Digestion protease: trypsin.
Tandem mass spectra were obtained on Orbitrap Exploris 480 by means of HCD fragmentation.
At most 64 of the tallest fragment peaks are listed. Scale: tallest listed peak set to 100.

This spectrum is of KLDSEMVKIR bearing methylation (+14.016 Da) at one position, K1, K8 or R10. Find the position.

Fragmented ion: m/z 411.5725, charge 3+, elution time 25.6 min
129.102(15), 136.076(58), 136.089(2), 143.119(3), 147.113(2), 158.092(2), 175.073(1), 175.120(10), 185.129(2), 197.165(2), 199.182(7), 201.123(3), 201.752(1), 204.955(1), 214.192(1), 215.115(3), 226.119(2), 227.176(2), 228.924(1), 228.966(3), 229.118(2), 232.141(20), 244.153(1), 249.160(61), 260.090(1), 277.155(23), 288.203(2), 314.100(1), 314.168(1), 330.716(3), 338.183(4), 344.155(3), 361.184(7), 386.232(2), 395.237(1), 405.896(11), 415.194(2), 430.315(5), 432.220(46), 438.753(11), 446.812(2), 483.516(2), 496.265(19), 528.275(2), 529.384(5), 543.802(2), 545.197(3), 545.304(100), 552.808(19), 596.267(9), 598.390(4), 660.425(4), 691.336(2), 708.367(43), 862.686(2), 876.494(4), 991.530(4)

site: K8 | peptide: KLDSEMVK[+14.0157]IR. The assignment to K8 agrees with y(1) at 175.120 and y(2) at 288.203, while the assignment to R10 does not. Compatible with y(7)++ at 438.753, y(8)++ at 496.265 and y(9)++ at 552.808: K8. Not compatible: K1.

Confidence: 90%
Matched peaks:
136.089 → y(2)-NH3++
158.092 → y(1)-NH3
175.120 → y(1)
214.192 → a(2)
288.203 → y(2)
330.716 → y(5)++
344.155 → b(6)-NH3++
386.232 → y(6)-H2O++
395.237 → y(6)++
405.896 → prec-NH3+++
430.315 → y(3)
438.753 → y(7)++
496.265 → y(8)++
529.384 → y(4)
543.802 → y(9)-H2O++
552.808 → y(9)++
660.425 → y(5)
876.494 → y(7)
991.530 → y(8)